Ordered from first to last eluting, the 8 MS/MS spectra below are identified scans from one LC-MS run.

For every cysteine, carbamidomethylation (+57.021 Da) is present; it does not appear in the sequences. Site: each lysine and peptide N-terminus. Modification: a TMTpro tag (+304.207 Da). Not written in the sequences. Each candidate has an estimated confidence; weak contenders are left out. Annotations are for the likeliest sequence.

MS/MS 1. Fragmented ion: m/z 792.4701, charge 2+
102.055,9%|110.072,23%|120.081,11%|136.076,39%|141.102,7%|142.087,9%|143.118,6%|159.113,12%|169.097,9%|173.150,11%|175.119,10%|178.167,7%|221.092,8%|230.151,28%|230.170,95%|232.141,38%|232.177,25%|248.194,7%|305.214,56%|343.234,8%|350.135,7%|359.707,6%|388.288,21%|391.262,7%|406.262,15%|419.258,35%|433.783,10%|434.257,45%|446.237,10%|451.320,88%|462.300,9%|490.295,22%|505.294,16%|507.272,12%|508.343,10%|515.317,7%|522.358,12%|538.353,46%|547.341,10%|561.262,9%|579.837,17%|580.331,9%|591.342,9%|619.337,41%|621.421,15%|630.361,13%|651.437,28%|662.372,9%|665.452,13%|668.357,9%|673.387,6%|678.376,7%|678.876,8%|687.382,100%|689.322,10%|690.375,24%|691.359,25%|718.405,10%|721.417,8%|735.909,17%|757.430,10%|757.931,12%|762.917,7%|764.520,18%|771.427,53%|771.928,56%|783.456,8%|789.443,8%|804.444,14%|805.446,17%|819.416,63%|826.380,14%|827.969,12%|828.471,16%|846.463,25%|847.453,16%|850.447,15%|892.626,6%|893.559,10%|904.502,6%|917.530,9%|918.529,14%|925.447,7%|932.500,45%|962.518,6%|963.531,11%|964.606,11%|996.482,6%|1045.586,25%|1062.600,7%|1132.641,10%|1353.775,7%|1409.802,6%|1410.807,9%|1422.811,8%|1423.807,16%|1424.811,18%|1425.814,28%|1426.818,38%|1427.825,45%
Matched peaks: 102.055 Imm-E | 305.214 tag ion | 391.262 a1 | 419.258 b1 | 451.320 y1 | 462.300 a2 | 490.295 b2 | 538.353 y2 | 591.342 a3 | 619.337 b3 | 651.437 y3 | 690.375 b4 | 764.520 y4 | 783.456 parent-NH3++ | 819.416 b5 | 893.559 y5 | 904.502 a6 | 932.500 b6 | 964.606 y6 | 1045.586 b7
Candidates, best first: {"NAEAELLSK picked at isotope +1": "high"}
Theoretical neutral mass: 1581.9223 Da | Intensity explained: 29% | Order taken from the database: none

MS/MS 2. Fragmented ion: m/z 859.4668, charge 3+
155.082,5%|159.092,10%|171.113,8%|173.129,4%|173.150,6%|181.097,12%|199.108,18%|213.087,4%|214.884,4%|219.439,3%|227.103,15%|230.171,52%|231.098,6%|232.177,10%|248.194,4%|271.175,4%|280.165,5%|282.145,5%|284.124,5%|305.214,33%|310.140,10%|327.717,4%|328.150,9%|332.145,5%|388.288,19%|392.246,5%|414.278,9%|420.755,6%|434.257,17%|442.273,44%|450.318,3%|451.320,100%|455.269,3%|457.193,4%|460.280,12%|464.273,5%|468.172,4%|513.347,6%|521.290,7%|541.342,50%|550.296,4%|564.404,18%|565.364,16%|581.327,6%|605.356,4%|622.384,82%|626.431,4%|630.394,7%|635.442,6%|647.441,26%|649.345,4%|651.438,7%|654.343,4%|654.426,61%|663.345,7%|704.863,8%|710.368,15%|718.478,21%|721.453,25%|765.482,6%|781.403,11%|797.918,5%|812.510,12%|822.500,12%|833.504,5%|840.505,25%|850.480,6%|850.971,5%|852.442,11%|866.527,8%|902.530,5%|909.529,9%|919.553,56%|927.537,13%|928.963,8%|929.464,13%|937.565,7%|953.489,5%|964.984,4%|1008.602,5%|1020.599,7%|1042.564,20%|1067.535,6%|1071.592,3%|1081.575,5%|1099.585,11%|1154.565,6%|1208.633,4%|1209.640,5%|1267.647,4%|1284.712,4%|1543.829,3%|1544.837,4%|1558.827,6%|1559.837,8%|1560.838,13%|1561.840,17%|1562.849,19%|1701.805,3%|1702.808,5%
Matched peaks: 155.082 internal GP | 159.092 Imm-W | 171.113 internal TP-CO | 181.097 internal TP-H2O | 199.108 internal TP | 213.087 internal ET-H2O | 227.103 internal PE | 231.098 internal ET | 271.175 b2++ | 284.124 internal GPE | 305.214 tag ion | 310.140 internal PET-H2O | 327.717 b3++ | 328.150 internal PET | 332.145 internal TET | 414.278 a1 | 420.755 b4++ | 442.273 b1 | 451.320 y1 | 455.269 b5-H2O++ | 457.193 internal PETE | 460.280 y6++ | 464.273 b5++ | 513.347 a2 | 541.342 b2 | 550.296 b7++ | 565.364 y2 | 605.356 y3-NH3 | 622.384 y3 | 626.431 a3 | 654.343 b9-H2O++ | 654.426 b3 | 663.345 b9++ | 704.863 b10-H2O++ | 721.453 y4 | 812.510 a4 | 822.500 y5 | 840.505 b4 | 902.530 y6-NH3 | 909.529 b5-H2O | 919.553 y6 | 927.537 b5 | 1020.599 y7 | 1042.564 b6 | 1071.592 a7 | 1081.575 b7-H2O | 1099.585 b7
Candidates, best first: {"HVLWSN(+0.98)GPETETPTVGNK picked at isotope +1": "fairly high"}
Theoretical neutral mass: 2574.3575 Da | Intensity explained: 63% | Order taken from the database: P8-E9, T10-E11

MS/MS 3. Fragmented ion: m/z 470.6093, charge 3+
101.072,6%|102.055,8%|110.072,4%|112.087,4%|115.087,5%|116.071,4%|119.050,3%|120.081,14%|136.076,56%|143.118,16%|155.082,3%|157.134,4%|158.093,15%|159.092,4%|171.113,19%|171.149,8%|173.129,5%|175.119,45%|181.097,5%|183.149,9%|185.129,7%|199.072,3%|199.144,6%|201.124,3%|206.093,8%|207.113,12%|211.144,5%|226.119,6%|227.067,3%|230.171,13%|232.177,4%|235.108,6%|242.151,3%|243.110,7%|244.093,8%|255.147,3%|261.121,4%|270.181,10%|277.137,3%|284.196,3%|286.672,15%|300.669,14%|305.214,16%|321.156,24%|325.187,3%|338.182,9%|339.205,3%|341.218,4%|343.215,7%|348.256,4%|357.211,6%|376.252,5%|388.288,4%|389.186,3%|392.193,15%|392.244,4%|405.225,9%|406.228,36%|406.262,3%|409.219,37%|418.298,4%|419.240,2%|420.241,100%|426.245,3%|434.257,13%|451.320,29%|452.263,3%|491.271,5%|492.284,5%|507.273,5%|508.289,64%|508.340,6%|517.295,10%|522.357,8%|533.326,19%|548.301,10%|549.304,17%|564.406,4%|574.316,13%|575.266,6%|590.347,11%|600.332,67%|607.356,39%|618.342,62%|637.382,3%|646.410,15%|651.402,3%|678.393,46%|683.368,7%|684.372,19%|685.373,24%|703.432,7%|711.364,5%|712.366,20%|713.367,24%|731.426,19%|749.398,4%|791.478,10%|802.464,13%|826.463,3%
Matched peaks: 112.087 Imm-R-NH3 | 136.076 Imm-Y | 143.118 internal AV-CO | 157.134 internal LA-CO | 158.093 y1-NH3 | 171.113 internal AV | 171.149 internal VV-CO | 175.119 y1 | 185.129 internal LA | 199.144 internal VV | 207.113 internal AY-CO | 235.108 internal AY | 270.181 internal AVV | 284.196 internal LAV | 305.214 tag ion | 321.156 y2-NH3 | 338.182 y2 | 341.218 internal AVVA | 392.193 y3-NH3 | 392.244 a1 | 409.219 y3 | 420.241 b1 | 508.289 y4 | 517.295 b2 | 590.347 a3 | 600.332 b3-H2O | 607.356 y5 | 618.342 b3 | 678.393 y6 | 703.432 a4 | 731.426 b4 | 791.478 y7 | 802.464 b5
Candidates, best first: {"DPTLAVVAYR picked at isotope +1": "high"}
Theoretical neutral mass: 1407.8047 Da | Intensity explained: 59% | Order taken from the database: none

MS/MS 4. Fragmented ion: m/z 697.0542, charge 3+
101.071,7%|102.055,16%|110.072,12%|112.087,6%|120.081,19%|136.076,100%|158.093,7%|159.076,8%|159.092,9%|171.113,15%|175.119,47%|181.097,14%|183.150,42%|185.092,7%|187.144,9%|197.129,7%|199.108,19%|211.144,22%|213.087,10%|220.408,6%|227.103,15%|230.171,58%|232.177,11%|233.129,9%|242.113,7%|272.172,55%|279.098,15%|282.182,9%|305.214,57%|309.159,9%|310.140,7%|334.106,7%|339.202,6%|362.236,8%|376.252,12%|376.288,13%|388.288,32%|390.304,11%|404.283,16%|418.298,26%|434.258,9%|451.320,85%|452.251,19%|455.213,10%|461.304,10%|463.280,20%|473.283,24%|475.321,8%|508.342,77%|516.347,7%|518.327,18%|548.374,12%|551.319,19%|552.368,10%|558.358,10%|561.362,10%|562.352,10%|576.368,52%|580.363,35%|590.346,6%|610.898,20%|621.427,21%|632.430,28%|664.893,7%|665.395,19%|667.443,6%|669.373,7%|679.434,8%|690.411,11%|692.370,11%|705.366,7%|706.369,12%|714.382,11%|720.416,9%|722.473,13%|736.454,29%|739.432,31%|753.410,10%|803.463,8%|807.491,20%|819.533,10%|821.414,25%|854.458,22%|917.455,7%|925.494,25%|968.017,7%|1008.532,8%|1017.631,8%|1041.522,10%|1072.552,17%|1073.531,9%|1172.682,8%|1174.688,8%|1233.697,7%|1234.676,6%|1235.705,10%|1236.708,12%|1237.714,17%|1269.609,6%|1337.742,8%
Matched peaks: 102.055 Imm-E | 136.076 Imm-Y | 282.182 internal PLA | 305.214 tag ion | 334.106 internal N(+0.98)AM(+15.99) | 339.202 internal PLAG | 376.252 b1 | 451.320 y1 | 463.280 b2 | 548.374 a3 | 558.358 b3-H2O | 562.352 y2-H2O | 576.368 b3 | 580.363 y2 | 679.434 y3 | 736.454 y4 | 739.432 b4 | 807.491 y5 | 854.458 b5 | 925.494 b6 | 1008.532 b7-CH4SO | 1017.631 y7 | 1235.705 y9 | 1236.708 y9 isotope | 1237.714 y9 2nd isotope
Candidates, best first: {"ASIYN(+0.98)AM(+15.99)PLAGVEK": "fairly high"}
Theoretical neutral mass: 2088.1422 Da | Error: -0.7 ppm | Intensity explained: 36% | Order taken from the database: P8-L9

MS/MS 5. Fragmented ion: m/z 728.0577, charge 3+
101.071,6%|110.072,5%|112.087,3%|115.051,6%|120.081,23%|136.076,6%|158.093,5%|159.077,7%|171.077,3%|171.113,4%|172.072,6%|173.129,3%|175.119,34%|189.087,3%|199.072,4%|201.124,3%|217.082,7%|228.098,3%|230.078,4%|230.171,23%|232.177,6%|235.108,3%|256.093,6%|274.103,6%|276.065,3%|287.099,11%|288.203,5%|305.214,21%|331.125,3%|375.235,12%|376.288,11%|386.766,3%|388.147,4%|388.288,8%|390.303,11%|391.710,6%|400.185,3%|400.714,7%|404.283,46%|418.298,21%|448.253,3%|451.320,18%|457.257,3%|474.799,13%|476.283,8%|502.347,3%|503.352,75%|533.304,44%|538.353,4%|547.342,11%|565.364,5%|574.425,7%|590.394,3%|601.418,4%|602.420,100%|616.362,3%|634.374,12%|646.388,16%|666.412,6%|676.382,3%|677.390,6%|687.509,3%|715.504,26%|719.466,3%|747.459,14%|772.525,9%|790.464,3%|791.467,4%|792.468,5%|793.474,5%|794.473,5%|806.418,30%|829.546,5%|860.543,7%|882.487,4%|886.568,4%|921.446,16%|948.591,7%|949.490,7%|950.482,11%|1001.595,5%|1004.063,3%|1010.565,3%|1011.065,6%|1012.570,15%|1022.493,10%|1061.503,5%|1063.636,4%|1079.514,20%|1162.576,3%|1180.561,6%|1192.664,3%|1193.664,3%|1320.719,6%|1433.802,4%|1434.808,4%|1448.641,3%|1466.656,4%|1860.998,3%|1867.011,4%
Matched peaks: 112.087 Imm-R-NH3 | 115.051 internal GG | 158.093 y1-NH3 | 159.077 internal TG | 171.077 internal TS-H2O | 171.113 internal IG | 172.072 internal GGG | 173.129 internal SI-CO | 175.119 y1 | 189.087 internal TS | 199.072 internal DT-H2O | 201.124 internal SI | 217.082 internal DT | 230.078 internal GGD | 256.093 internal GDT-H2O | 274.103 internal GDT | 276.065 internal DC | 287.099 internal GGGD | 288.203 y2 | 305.214 tag ion | 331.125 internal GGDT | 375.235 y3 | 376.288 a1 | 404.283 b1 | 476.283 y4 | 503.352 b2 | 533.304 y5 | 574.425 a3 | 602.420 b3 | 646.388 y6 | 687.509 a4 | 715.504 b4 | 772.525 b5 | 806.418 y7 | 829.546 b6 | 886.568 b7 | 921.446 y8 | 1001.595 b8 | 1022.493 y9 | 1061.503 y10-H2O | 1079.514 y10 | 1180.561 y11 | 1448.641 y15-H2O | 1466.656 y15
Candidates, best first: {"VVVIGGGDTGTDCIGTSIR picked at isotope +1": "high"}
Theoretical neutral mass: 2180.1432 Da | Intensity explained: 62% | Order taken from the database: none

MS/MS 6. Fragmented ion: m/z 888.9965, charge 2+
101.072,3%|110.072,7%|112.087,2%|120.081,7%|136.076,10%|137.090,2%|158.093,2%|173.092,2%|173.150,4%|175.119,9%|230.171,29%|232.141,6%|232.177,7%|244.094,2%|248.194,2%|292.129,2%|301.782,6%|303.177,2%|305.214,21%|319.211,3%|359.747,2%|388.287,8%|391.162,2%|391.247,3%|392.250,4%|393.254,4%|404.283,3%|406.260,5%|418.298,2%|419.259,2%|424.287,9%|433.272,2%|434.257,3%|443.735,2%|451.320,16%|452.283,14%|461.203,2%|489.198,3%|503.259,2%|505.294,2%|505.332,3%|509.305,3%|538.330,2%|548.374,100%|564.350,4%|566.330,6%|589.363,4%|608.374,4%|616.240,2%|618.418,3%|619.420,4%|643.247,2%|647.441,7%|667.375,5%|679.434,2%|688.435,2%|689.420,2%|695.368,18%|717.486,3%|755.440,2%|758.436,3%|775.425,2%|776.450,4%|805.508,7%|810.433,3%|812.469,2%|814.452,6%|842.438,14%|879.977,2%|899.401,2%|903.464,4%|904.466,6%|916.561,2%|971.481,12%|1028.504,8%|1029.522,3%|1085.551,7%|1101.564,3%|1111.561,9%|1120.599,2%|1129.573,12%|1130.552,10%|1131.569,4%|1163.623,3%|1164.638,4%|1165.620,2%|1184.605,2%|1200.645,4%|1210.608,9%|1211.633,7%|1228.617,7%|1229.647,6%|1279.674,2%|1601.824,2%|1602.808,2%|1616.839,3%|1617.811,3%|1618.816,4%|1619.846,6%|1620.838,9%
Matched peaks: 120.081 Imm-F | 244.094 internal NE | 305.214 tag ion | 391.162 internal NEF | 424.287 a1 | 451.320 y1 | 452.283 b1 | 538.330 a2 | 548.374 y2 | 566.330 b2 | 647.441 y3 | 667.375 a3 | 695.368 b3 | 805.508 y5 | 842.438 b4 | 879.977 parent-NH3++ | 971.481 b5 | 1028.504 b6 | 1210.608 b8-H2O | 1228.617 b8
Candidates, best first: {"FNEFEGTVPK picked at isotope +1": "high"}
Theoretical neutral mass: 1774.9751 Da | Intensity explained: 45% | Order taken from the database: none

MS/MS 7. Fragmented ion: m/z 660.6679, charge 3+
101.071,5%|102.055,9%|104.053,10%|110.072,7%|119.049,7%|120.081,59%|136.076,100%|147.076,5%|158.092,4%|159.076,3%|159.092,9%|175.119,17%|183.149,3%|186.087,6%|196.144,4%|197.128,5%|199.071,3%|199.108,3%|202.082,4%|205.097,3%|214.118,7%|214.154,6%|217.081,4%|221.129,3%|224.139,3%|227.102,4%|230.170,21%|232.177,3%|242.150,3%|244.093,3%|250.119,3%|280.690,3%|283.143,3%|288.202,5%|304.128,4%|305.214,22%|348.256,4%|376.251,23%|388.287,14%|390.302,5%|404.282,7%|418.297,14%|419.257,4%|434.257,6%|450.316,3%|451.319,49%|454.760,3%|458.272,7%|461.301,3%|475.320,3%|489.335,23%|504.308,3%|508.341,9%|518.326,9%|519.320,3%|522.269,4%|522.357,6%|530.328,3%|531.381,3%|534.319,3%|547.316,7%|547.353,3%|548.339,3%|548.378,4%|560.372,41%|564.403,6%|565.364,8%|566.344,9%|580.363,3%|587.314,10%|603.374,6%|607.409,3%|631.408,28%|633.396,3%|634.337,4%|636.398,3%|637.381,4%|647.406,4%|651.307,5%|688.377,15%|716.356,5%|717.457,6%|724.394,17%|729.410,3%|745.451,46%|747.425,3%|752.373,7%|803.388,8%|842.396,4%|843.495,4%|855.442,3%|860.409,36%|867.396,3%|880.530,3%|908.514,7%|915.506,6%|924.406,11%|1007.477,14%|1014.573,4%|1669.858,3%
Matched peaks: 102.055 Imm-E | 104.053 Imm-M | 120.081 Imm-F | 136.076 Imm-Y | 158.092 y1-NH3 | 175.119 y1 | 186.087 internal AN | 199.071 internal SE-H2O | 205.097 internal FG | 217.081 internal SE | 288.202 y2 | 305.214 tag ion | 348.256 a1 | 376.251 b1 | 458.272 y4-CH4SO | 489.335 b2 | 522.269 y4 | 560.372 b3 | 587.314 y5-CH4SO | 631.408 b4 | 651.307 y5 | 716.356 y6-CH4SO | 717.457 a5 | 745.451 b5 | 803.388 y7-CH4SO | 860.409 y8-CH4SO | 908.514 b6 | 924.406 y8 | 1007.477 y9-CH4SO
Candidates, best first: {"ALAANYFGSEESM(+15.99)LR picked at isotope +1": "high"}
Theoretical neutral mass: 1977.9791 Da | Intensity explained: 56% | Order taken from the database: G8-E10, S12-M13

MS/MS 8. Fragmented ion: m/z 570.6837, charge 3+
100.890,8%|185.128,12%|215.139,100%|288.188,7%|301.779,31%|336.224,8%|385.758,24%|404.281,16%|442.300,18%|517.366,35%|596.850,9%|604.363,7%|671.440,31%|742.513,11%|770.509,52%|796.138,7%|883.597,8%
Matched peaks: 185.128 internal IA | 215.139 y2 | 404.281 b1 | 517.366 b2 | 671.440 b4 | 742.513 a5 | 770.509 b5 | 883.597 b6
Candidates, best first: {"VLPGVIALDEAIPV": "fairly high"}
Theoretical neutral mass: 1709.0300 Da | Error: -0.4 ppm | Intensity explained: 69% | Order taken from the database: P3-G4, A7-I12, P13-V14

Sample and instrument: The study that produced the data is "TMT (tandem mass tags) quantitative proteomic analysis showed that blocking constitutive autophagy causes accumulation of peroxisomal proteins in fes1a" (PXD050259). The specimen is from Arabidopsis thaliana. For digestion, trypsin was used. MS2 spectra: HCD, acquired on Q Exactive HF.